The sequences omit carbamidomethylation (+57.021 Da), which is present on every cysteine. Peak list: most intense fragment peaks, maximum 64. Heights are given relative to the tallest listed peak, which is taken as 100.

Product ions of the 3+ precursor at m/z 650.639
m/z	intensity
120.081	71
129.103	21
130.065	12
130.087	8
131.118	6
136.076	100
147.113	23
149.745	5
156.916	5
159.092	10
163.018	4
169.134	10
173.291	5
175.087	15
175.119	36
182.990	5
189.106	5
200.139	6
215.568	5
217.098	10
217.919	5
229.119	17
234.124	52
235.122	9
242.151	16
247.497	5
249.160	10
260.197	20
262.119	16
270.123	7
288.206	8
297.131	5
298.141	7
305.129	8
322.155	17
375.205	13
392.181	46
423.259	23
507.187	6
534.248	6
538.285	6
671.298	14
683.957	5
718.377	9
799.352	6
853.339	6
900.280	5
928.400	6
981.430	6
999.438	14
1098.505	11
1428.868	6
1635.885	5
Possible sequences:
1. NFLQWYVAEQHEEEK, probability 99%
Mods: none
Intensity explained: 51%
Bond coverage: 8 of 14
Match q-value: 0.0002
Source protein: Ferritin (ftnA, B4EVN1)
Position in protein: 118-132
Protein's organism: Proteus mirabilis
Neutral mass: 1948.895 Da
Termini: one end was not made by the enzyme
Labelled peaks:
y1 +K 147.113
y5 671.298
y6 +Q 799.352
y7 +E 928.400
y8 +A 999.438
y9 +V 1098.505
b2 +NF 262.119
b3 +L 375.205
y1-H2O 129.103
y1-NH3 130.087
y8-H2O 981.430
a2 234.124
internal LQ 242.151
Imm-F 120.081
Imm-Y 136.076
Imm-W 159.092

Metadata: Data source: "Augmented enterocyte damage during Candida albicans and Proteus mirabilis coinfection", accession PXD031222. The study covers Candida albicans and Proteus mirabilis HI4320. Sample details: strain: HI4320; medium: KBM cell culture medium; treatment: none (unconditioned medium); time: 5 h. Enzyme used for proteolysis: trypsin. The spectra were recorded on Q Exactive HF.